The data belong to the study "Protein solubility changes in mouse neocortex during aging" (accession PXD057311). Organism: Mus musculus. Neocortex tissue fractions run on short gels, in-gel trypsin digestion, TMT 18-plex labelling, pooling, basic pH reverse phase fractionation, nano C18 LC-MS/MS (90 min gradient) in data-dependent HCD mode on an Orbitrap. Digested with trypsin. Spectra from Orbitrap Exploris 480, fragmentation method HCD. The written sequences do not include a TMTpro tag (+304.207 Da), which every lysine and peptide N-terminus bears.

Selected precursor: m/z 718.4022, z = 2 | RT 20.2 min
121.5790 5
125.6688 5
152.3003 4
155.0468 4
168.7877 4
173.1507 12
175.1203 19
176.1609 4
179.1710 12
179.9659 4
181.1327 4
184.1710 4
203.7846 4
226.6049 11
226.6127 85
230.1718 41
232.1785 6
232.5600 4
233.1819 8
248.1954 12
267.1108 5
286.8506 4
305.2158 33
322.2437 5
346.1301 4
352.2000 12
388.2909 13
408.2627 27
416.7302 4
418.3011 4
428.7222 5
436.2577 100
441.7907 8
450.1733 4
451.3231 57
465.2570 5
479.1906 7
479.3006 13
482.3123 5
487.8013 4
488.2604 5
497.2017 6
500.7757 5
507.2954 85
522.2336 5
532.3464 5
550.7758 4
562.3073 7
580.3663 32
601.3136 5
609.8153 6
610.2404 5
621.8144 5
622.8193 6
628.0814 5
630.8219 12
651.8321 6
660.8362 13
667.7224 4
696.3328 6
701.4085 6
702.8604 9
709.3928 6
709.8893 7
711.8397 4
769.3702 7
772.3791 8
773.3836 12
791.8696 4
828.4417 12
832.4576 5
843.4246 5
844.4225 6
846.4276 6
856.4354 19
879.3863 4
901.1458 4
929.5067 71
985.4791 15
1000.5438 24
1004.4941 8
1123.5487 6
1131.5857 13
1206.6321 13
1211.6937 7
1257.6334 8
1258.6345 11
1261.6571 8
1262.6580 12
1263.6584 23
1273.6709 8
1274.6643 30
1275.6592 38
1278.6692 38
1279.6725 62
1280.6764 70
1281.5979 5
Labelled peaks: y1 +K = 451.3231, y2 +E = 580.3663, y4 +DH = 832.4576, y4 2+ = 416.7302, y5 +P = 929.5067, y5 2+ = 465.2570, y6 +A = 1000.5438, y6 2+ = 500.7757, b1 +M = 436.2577, b2 +A = 507.2954, b5 +PDH = 856.4354, b5 2+ = 428.7222, b6 +E = 985.4791, a1 = 408.2627, a2 = 479.3006, a5 = 828.4417, precursor-H2O 2+ = 709.3928, precursor-NH3 2+ = 709.8893, int(PDHE) = 479.1906, intact tag = 305.2158
Best candidate: MAPDHEK (prob. 0.75); alternatively none of these (prob. 0.25)
Measured neutral mass: 1434.790 Da